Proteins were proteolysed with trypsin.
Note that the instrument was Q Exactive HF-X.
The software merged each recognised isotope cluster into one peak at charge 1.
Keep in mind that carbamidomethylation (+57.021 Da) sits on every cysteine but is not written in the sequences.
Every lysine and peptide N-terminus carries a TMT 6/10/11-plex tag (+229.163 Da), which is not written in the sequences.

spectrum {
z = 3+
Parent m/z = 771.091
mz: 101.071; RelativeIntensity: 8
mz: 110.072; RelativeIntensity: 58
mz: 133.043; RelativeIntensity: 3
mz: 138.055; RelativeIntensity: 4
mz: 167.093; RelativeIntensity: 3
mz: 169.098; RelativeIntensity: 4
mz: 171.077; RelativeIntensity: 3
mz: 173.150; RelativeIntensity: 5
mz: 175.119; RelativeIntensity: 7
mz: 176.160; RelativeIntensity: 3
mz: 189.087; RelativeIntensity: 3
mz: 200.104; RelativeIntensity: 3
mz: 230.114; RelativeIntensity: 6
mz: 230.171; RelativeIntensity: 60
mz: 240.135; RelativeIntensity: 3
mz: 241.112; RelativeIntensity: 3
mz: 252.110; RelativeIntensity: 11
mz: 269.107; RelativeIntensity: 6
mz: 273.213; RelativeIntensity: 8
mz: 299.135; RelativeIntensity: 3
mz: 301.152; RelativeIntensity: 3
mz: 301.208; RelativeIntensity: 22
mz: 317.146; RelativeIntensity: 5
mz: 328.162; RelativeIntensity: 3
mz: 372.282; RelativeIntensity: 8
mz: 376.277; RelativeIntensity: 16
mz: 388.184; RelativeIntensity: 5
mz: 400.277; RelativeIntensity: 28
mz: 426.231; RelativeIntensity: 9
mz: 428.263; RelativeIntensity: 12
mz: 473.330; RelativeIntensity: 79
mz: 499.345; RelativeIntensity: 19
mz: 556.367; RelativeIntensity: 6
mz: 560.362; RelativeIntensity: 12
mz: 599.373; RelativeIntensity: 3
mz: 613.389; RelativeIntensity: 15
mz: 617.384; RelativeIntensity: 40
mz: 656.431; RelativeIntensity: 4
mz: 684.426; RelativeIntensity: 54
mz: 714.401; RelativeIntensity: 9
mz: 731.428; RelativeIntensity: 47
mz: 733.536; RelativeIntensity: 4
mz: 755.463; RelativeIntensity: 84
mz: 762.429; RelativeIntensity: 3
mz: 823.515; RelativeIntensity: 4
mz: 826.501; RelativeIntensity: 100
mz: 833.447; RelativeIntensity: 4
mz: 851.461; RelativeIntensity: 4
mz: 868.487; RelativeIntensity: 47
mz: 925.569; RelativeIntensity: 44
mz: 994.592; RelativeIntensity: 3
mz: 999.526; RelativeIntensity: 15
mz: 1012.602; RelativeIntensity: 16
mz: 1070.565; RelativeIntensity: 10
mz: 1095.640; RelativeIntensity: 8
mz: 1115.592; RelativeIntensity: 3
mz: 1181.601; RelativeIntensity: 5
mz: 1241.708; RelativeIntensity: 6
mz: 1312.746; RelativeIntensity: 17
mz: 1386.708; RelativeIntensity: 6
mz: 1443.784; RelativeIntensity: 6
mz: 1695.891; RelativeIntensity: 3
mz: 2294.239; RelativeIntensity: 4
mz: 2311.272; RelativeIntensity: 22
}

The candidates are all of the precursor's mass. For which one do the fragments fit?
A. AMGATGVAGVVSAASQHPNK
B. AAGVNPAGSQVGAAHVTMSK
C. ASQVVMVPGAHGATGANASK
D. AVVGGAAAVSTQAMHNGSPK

Choice D, AVVGGAAAVSTQAMHNGSPK. b and y ions that find a matching peak: 2 for A, 2 for B, 2 for C and 22 for D.

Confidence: high
What each peak is:
101.07 immonium Q
110.07 immonium H
171.08 internal ST-H2O
189.09 internal ST
200.10 internal QA
230.11 internal TQ
230.17 intact tag
241.11 internal MH-CO
252.11 internal HN
269.11 internal MH
273.21 a1
299.14 internal STQ-H2O
301.15 internal TQA
301.21 b1
317.15 internal STQ
372.28 a2
376.28 y1
388.18 internal STQA
400.28 b2
426.23 y6-NH3^2+
473.33 y2
499.35 b3
556.37 b4
560.36 y3
599.37 y4-H2O
613.39 b5
617.38 y4
656.43 a6
684.43 b6
714.40 y5-NH3
731.43 y5
755.46 b7
826.50 b8
851.46 y6-NH3
868.49 y6
925.57 b9
994.59 b10-H2O
999.53 y7
1012.60 b10
1070.57 y8
1095.64 b11-H2O
1181.60 y9-NH3
1241.71 b12
1312.75 b13
1386.71 y11
1443.78 b14
2311.27 p